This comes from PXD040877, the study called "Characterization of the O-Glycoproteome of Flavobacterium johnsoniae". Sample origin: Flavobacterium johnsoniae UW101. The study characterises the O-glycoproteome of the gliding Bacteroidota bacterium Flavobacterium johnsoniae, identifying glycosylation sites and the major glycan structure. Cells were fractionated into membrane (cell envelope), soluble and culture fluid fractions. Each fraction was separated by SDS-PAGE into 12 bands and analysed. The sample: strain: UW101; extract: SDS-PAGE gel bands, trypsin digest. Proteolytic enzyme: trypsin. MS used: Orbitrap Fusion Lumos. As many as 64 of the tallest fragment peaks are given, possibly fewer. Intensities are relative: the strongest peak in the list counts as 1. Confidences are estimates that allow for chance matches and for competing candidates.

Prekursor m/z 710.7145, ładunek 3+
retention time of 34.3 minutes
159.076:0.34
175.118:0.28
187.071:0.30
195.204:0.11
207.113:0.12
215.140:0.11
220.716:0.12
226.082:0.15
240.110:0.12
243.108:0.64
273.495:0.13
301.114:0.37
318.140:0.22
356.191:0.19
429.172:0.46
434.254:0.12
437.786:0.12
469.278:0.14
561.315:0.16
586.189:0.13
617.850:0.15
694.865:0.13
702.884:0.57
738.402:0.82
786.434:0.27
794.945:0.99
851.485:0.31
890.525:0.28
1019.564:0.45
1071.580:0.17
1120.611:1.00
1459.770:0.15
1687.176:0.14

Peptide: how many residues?
Number of residues: 19.

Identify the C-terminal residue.
R, arginine.

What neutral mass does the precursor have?
Evaluating 3 × (m/z − 1.00728) gives 2129.122 Da.

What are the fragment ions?
159.076: a2+, 175.118: y1+, 187.071: b2+, 215.140: int. IT, 243.108: int. NQ, 301.114: b3+, 356.191: int. NQI, 429.172: b4+, 434.254: y3+, 469.278: int. NQIL, 702.884: y12++, 738.402: y13++, 786.434: y14-NH3++, 794.945: y14++, 851.485: y15++, 890.525: y7+, 1019.564: y8+, 1120.611: y9+

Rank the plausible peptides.
DANQILAGNITENTKLMKR (very strong, 99%)